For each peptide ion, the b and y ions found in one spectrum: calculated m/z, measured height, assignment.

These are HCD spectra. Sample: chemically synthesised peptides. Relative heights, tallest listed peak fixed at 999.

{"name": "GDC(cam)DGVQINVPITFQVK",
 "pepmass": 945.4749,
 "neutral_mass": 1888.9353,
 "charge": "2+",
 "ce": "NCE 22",
 "peak_list": [[147.1128,60,"y1"],[246.1812,30,"y2"],[333.0863,30,"b3"],[374.2398,90,"y3"],[448.1133,60,"b4"],[521.3082,50,"y4"],[604.2031,300,"b6"],[622.3559,140,"y5"],[732.2617,170,"b7"],[832.4927,999,"y7"],[845.3458,290,"b8"],[859.4507,110,"y15(2+)"],[916.9642,80,"y16(2+)"],[931.5612,170,"y8"],[959.3887,110,"b9"],[1045.6040,430,"y9"],[1058.4572,470,"b10"],[1158.6881,300,"y10"],[1268.5940,70,"b12"],[1286.7467,470,"y11"],[1442.8365,30,"y13"],[1516.7101,40,"b14"],[1557.8635,50,"y14"],[1644.7687,40,"b15"],[1743.8370,30,"b16"]]}

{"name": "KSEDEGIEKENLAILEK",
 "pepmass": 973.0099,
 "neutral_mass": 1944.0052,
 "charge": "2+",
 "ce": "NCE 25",
 "peak_list": [[147.1128,130,"y1"],[276.1554,300,"y2"],[345.1768,100,"b3"],[389.2395,719,"y3"],[460.2038,569,"b4"],[502.3235,280,"y4"],[573.3607,150,"y5"],[589.2464,240,"b5"],[646.2679,70,"b6"],[686.4447,60,"y6"],[686.8332,70,"b12(2+)"],[722.3517,140,"b13(2+)"],[759.3519,350,"b7"],[778.8937,420,"b14(2+)"],[800.4876,170,"y7"],[800.9250,110,"y14(2+)"],[835.4358,529,"b15(2+)"],[865.4464,170,"y15(2+)"],[888.3945,290,"b8"],[899.9571,859,"b16(2+)"],[908.9623,999,"y16(2+)"],[929.5302,230,"y8"],[1016.4895,150,"b9"],[1057.6252,250,"y9"],[1145.5321,70,"b10"],[1186.6677,280,"y10"],[1299.7518,40,"y11"],[1356.7733,190,"y12"],[1372.6591,110,"b12"],[1443.6962,160,"b13"],[1485.8159,290,"y13"],[1556.7803,360,"b14"],[1600.8429,90,"y14"],[1669.8643,150,"b15"],[1816.9175,40,"y16"]]}

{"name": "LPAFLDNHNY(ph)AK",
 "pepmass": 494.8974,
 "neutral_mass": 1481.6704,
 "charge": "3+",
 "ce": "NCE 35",
 "peak_list": [[147.1128,839,"y1"],[211.1441,310,"b2"],[218.1499,220,"y2"],[282.1812,220,"b3"],[356.6443,490,"y5(2+)"],[413.6658,220,"y6(2+)"],[461.1796,539,"y3"],[471.1793,440,"y7(2+)"],[527.7213,719,"y8(2+)"],[575.2225,999,"y4"],[601.2555,969,"y9(2+)"],[636.7740,589,"y10(2+)"],[712.2814,480,"y5"],[826.3243,649,"y6"],[941.3513,739,"y7"],[1054.4353,420,"y8"]]}

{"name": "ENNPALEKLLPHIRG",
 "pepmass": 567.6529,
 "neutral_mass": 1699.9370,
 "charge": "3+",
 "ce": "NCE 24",
 "peak_list": [[244.0928,190,"b2"],[290.1717,316,"y5(2+)"],[346.7137,51,"y6(2+)"],[358.1357,89,"b3"],[403.2558,25,"y7(2+)"],[467.3033,63,"y8(2+)"],[482.2834,51,"y4"],[505.2693,51,"b9(2+)"],[526.2256,25,"b5"],[531.8246,76,"y9(2+)"],[579.3362,847,"y5"],[588.3666,101,"y10(2+)"],[623.8851,101,"y11(2+)"],[672.4115,999,"y12(2+)"],[692.4202,51,"y6"],[729.4330,367,"y13(2+)"],[786.4545,51,"y14(2+)"],[805.5043,51,"y7"],[1009.5313,63,"b9"],[1122.6154,25,"b10"]]}

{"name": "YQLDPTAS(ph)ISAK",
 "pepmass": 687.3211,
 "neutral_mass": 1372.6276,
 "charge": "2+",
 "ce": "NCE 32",
 "peak_list": [[147.1128,250,"y1"],[218.1499,290,"y2"],[292.1292,999,"b2"],[305.1819,130,"y3"],[405.2133,80,"b3"],[418.2660,80,"y4"],[427.7046,50,"y8(2+)"],[520.2402,90,"b4"],[585.2643,50,"y5"],[854.4019,310,"y8"],[969.4289,70,"y9"],[1082.5129,180,"y10"]]}

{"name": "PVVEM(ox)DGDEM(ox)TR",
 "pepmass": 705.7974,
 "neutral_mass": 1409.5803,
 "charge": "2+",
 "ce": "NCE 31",
 "peak_list": [[175.1190,60,"y1"],[197.1284,999,"b2"],[296.1969,370,"b3"],[423.2020,30,"y3"],[425.2395,190,"b4"],[493.6813,50,"y8(2+)"],[552.2446,160,"y4"],[558.2026,40,"y9(2+)"],[607.7368,100,"y10(2+)"],[667.2715,30,"y5"],[687.3018,100,"b6"],[724.2930,290,"y6"],[839.3199,270,"y7"],[859.3502,50,"b8"],[986.3553,260,"y8"],[988.3928,90,"b9"],[1115.3979,300,"y9"],[1214.4664,390,"y10"]]}

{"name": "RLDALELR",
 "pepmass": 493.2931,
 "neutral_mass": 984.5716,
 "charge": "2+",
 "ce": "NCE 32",
 "peak_list": [[175.1190,460,"y1"],[270.1924,40,"b2"],[285.1739,20,"b5(2+)"],[288.2030,899,"y2"],[385.2194,400,"b3"],[417.2456,20,"y3"],[456.2565,90,"b4"],[530.3297,30,"y4"],[569.3406,170,"b5"],[601.3668,410,"y5"],[698.3832,999,"b6"],[716.3937,180,"y6"],[811.4672,190,"b7"],[829.4778,210,"y7"]]}

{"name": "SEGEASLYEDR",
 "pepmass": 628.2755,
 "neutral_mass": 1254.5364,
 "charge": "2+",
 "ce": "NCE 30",
 "peak_list": [[175.1190,150,"y1"],[217.0819,509,"b2"],[274.1034,230,"b3"],[290.1459,110,"y2"],[403.1460,80,"b4"],[419.1885,120,"y3"],[474.1831,20,"b5"],[561.2151,10,"b6"],[582.2518,420,"y4"],[695.3359,240,"y5"],[782.3679,689,"y6"],[853.4050,739,"y7"],[982.4476,130,"y8"],[1039.4691,999,"y9"]]}

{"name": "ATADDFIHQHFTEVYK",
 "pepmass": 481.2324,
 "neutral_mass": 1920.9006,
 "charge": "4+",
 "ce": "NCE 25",
 "peak_list": [[147.1128,100,"y1"],[173.0921,380,"b2"],[310.1761,80,"y2"],[409.2445,30,"y3"],[462.2347,50,"y7(2+)"],[483.5822,20,"y11(3+)"],[521.9246,140,"y12(3+)"],[538.2871,30,"y4"],[560.2668,350,"y13(3+)"],[583.9459,999,"y14(3+)"],[594.7935,260,"y9(2+)"],[617.6284,220,"y15(3+)"],[639.3348,100,"y5"],[651.3355,120,"y10(2+)"],[724.8697,210,"y11(2+)"],[782.3832,420,"y12(2+)"],[786.4033,30,"y6"],[839.8966,579,"y13(2+)"],[875.4152,60,"y14(2+)"],[923.4622,50,"y7"],[1051.5208,30,"y8"],[1188.5796,20,"y9"]]}

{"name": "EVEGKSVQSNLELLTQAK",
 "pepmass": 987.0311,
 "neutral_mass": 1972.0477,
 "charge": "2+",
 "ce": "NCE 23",
 "peak_list": [[447.2562,400,"y4"],[543.2773,200,"b5"],[808.4543,799,"y15(2+)"],[872.9756,599,"y16(2+)"],[913.9783,200,"b17(2+)"],[922.5098,200,"y17(2+)"],[1116.6259,599,"y10"],[1244.6844,599,"y11"],[1343.7529,200,"y12"],[1430.7849,999,"y13"]]}

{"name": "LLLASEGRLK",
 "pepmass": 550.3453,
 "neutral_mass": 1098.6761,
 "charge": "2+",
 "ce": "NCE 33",
 "peak_list": [[147.1128,230,"y1"],[227.1754,759,"b2"],[260.1969,30,"y2"],[340.2595,140,"b3"],[345.2007,50,"y6(2+)"],[380.7192,90,"y7(2+)"],[411.2966,20,"b4"],[416.2980,10,"y3"],[437.2613,270,"y8(2+)"],[473.3195,170,"y4"],[493.8033,110,"y9(2+)"],[602.3621,120,"y5"],[689.3940,679,"y6"],[760.4312,969,"y7"],[840.4938,20,"b8"],[873.5153,999,"y8"],[986.5993,90,"y9"]]}

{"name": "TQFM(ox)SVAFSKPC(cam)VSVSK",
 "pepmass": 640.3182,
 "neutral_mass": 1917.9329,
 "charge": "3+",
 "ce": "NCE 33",
 "peak_list": [[147.1128,200,"y1"],[230.1135,779,"b2"],[234.1448,380,"y2"],[333.2133,70,"y3"],[377.1819,110,"b3"],[388.7022,160,"y7(2+)"],[420.2453,170,"y4"],[452.7497,40,"y8(2+)"],[496.2657,80,"y9(2+)"],[519.3137,60,"y5"],[524.2173,30,"b4"],[569.7999,90,"y10(2+)"],[572.2788,40,"b10(2+)"],[605.3184,260,"y11(2+)"],[654.8527,90,"y12(2+)"],[679.3444,80,"y6"],[698.3687,210,"y13(2+)"],[710.3178,40,"b6"],[771.8864,80,"y14(2+)"],[776.3971,999,"y7"],[843.4049,20,"b15(2+)"],[845.4206,250,"y15(2+)"],[904.4921,140,"y8"],[991.5241,260,"y9"],[1138.5925,180,"y10"],[1209.6296,260,"y11"],[1308.6980,40,"y12"],[1395.7301,100,"y13"]]}

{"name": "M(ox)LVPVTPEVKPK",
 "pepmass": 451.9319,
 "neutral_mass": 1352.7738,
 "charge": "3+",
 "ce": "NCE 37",
 "peak_list": [[147.1128,50,"y1"],[244.1656,440,"y2"],[261.1267,559,"b2"],[349.2158,290,"y6(2+)"],[360.1952,999,"b3"],[372.2605,150,"y3"],[399.7396,20,"y7(2+)"],[457.2479,120,"b4"],[471.3289,150,"y4"],[497.8002,10,"y9(2+)"],[556.3163,40,"b5"],[600.3715,140,"y5"],[697.4243,260,"y6"],[798.4720,50,"y7"],[897.5404,10,"y8"]]}